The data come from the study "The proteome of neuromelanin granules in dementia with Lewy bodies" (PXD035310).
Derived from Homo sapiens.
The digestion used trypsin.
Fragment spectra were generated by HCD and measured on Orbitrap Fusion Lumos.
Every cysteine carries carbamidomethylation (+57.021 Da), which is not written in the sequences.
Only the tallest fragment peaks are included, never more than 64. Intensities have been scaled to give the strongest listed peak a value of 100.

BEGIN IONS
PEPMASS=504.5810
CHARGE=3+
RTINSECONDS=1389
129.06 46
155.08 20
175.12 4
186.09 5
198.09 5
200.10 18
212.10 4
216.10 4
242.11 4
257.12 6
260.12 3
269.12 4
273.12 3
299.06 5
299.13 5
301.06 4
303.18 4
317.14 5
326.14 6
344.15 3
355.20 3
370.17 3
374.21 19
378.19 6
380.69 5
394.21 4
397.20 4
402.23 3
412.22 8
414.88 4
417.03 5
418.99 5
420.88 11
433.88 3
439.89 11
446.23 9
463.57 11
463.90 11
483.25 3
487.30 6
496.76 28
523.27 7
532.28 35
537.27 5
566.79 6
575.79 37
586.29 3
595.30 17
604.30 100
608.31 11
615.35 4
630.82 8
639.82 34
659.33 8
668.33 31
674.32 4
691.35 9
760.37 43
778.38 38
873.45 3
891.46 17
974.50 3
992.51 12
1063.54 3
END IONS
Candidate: no reliable match
Measured neutral mass: 1510.721 Da